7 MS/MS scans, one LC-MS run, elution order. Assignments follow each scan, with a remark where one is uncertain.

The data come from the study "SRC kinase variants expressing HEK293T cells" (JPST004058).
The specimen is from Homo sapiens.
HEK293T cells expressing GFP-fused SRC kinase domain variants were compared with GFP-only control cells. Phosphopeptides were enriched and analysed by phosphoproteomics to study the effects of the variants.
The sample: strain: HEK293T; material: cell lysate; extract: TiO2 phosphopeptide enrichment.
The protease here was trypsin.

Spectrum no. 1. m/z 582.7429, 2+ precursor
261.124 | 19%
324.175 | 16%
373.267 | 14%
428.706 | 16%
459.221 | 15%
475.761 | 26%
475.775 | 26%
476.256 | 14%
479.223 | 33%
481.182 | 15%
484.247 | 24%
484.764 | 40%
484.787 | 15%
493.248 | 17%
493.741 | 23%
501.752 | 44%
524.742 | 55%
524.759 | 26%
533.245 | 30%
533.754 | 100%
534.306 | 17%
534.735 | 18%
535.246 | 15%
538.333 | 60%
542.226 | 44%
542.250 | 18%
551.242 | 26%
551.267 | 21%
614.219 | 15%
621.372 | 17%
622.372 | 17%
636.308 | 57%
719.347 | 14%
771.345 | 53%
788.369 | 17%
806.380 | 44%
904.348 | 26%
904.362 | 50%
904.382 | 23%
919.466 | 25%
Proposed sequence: M(ox)IST(ph)PS(ph)PKK
Posterior probability: 0.98
Lower-ranked matches: nothing close
Assignments: {"533.754": "precursor-H3PO4++", "538.333": "y5-H3PO4", "636.308": "y5", "904.362": "y7", "806.380": "y7-H3PO4", "919.466": "y8-H3PO4", "261.124": "b2", "719.347": "y6-H3PO4"}

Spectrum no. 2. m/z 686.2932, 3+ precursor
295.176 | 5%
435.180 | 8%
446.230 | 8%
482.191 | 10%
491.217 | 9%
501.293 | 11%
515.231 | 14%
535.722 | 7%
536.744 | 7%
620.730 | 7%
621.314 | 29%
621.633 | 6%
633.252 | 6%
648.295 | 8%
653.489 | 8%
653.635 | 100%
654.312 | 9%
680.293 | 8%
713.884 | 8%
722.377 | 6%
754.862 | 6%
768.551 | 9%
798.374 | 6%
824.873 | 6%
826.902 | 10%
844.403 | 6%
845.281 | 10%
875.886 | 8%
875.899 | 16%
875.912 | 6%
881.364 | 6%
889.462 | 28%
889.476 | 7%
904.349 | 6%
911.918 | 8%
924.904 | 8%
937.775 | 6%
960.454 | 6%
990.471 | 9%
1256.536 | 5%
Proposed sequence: HASSS(ph)PES(ph)PKPAPAPGSHR
Posterior probability: 0.30
Lower-ranked matches: HASS(ph)SPES(ph)PKPAPAPGSHR 0.10; HASS(ph)S(ph)PESPKPAPAPGSHR 0.05
These differ only in where the modification sits.
Assignments, assuming the first: {"653.635": "precursor-H3PO4+++", "889.462": "y9", "875.899": "y17-H3PO4++", "845.281": "b8-H3PO4", "680.293": "precursor-H2O+++", "924.904": "y17++", "535.722": "b10-H3PO4++", "881.364": "y16++"}

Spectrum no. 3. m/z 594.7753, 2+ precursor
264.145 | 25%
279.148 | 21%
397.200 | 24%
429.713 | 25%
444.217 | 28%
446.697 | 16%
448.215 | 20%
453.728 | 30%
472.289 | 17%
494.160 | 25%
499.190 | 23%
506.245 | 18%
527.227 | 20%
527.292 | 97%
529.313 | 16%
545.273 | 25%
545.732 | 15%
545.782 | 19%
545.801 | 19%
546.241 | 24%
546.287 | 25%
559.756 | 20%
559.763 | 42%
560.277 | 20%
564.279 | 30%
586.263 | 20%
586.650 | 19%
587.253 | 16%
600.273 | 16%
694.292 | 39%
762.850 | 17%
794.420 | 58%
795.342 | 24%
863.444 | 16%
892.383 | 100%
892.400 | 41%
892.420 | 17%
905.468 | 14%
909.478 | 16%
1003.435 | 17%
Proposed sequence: APQPTS(ph)PPASR
Posterior probability: 0.85
Lower-ranked matches: nothing close
Assignments: {"527.292": "y5", "794.420": "y8-H3PO4", "892.400": "y8", "694.292": "y6", "564.279": "b6-H3PO4", "264.145": "y5++", "546.287": "precursor-H3PO4++ iso1", "494.160": "int(QPTS(ph))", "795.342": "y7", "279.148": "b3-H2O", "586.263": "precursor-NH3++", "545.782": "precursor-H3PO4++", "1003.435": "y9-NH3", "446.697": "y8++"}

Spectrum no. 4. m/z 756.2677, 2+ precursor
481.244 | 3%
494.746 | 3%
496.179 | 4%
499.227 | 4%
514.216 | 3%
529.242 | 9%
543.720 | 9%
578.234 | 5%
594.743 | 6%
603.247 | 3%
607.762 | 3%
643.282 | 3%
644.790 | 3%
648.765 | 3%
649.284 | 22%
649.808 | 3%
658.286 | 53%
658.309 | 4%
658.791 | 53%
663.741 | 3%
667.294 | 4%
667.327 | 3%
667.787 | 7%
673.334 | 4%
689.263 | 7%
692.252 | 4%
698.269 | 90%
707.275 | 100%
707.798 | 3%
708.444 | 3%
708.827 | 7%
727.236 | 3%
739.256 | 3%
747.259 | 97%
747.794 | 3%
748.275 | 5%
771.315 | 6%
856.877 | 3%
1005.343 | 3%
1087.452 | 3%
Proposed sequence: EES(ph)WESGRS(ph)ER
Posterior probability: 0.60
Lower-ranked matches: EES(ph)WES(ph)GRSER 0.25
These differ only in where the modification sits.
Assignments, assuming the first: {"707.275": "precursor-H3PO4++", "747.259": "precursor-H2O++", "543.720": "y8++", "771.315": "y6", "578.234": "y9-H3PO4++", "673.334": "y6-H3PO4"}

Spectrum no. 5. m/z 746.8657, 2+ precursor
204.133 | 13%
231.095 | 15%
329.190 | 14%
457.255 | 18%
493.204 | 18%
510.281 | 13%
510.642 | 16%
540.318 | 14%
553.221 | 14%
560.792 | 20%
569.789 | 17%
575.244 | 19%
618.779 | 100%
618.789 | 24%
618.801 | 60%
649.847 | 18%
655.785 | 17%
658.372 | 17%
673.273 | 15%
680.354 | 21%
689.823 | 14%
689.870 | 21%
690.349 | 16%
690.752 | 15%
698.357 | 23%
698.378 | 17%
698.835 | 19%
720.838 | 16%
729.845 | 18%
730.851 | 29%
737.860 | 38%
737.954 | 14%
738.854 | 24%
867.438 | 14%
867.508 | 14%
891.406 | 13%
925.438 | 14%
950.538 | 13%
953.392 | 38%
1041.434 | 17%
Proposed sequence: QQTST(ph)PVLTQPGR
Posterior probability: 0.75
Lower-ranked matches: QQTS(ph)TPVLTQPGR 0.10
These differ only in where the modification sits.
Assignments, assuming the first: {"618.801": "y11++", "737.860": "precursor-H2O++", "457.255": "y4", "329.190": "y3", "867.508": "y8", "950.538": "y9-H3PO4"}

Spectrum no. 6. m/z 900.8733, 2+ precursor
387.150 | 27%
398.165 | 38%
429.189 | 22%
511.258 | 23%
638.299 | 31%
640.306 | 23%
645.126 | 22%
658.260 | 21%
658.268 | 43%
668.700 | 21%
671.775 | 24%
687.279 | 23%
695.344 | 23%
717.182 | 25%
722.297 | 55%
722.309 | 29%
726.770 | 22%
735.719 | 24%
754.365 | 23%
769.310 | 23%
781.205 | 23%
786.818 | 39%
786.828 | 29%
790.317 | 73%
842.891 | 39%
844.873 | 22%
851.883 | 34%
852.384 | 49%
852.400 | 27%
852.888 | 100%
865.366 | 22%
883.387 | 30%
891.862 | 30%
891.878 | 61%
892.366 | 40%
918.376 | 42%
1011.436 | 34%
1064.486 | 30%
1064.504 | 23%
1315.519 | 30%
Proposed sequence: EVEAGPGDQQGDSY(ph)LR
Posterior probability: 0.45
Lower-ranked matches: EVEAGPGDQQGDS(ph)YLR 0.45
These differ only in where the modification sits.
Assignments, assuming the first: {"852.888": "precursor-H3PO4++ iso2", "790.317": "y6", "722.297": "y13++", "852.384": "precursor-H3PO4++ iso1", "658.268": "y11++", "918.376": "y7", "892.366": "precursor-NH3++", "786.818": "y14++", "398.165": "int(PGDQ)", "1011.436": "b10", "851.883": "precursor-H3PO4++", "883.387": "b9", "1315.519": "y11", "891.862": "precursor-H2O++", "640.306": "b7", "865.366": "b9-H2O"}

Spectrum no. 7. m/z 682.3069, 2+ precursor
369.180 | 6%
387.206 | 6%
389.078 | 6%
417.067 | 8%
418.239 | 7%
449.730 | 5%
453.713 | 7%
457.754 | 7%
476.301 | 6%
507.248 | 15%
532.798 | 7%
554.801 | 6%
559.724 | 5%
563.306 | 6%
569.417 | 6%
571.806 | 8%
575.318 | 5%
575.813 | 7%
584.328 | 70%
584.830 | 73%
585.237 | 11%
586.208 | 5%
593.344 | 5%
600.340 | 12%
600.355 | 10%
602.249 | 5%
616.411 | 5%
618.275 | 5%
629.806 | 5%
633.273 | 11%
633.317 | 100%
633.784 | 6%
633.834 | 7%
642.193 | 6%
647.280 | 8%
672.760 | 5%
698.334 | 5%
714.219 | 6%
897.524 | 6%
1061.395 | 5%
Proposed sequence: AS(ph)INSLLS(ph)DKR
Posterior probability: 0.80
Lower-ranked matches: ASINS(ph)LLS(ph)DKR 0.15
These differ only in where the modification sits.
Assignments, assuming the first: {"633.317": "precursor-H3PO4++", "600.340": "y5-H3PO4", "585.237": "y4", "457.754": "y8-H3PO4++", "418.239": "y3", "698.334": "y5", "1061.395": "b9", "449.730": "y7++"}